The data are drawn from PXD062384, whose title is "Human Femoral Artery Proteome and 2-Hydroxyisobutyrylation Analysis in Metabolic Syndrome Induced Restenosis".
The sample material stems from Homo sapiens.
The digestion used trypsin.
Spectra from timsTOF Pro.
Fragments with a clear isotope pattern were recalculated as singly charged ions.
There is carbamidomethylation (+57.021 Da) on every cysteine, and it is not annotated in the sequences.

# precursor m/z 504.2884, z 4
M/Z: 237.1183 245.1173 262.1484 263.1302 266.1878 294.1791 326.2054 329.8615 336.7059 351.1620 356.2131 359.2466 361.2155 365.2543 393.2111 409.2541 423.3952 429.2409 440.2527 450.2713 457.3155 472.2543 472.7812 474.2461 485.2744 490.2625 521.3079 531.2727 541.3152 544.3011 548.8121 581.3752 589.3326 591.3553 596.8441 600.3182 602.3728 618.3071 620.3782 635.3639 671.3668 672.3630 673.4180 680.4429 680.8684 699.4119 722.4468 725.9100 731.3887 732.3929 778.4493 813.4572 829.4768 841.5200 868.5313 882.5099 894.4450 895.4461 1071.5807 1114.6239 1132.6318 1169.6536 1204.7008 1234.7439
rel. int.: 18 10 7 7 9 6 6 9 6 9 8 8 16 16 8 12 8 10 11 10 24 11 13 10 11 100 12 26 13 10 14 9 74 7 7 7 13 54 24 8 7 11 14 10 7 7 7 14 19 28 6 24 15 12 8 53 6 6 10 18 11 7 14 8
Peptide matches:
* YTKKVPQVSTPT[Dehydrated]LVEVSR, probability 80%
Marked peaks: y4-NH3^2 = 237.1183, y2 = 262.1484, internal PT[Dehydrated]L = 294.1791, y3 = 361.2155, b3 = 393.2111, internal TKKV = 457.3155, y4-H2O = 472.2543, b8^2 = 472.7812, y4 = 490.2625, b4 = 521.3079, y15^3 = 541.3152, y5 = 589.3326, b5-H2O = 602.3728, b5 = 620.3782, b6-H2O = 699.4119, y8 = 882.5099, b10-H2O = 1114.6239, b10 = 1132.6318, y11 = 1169.6536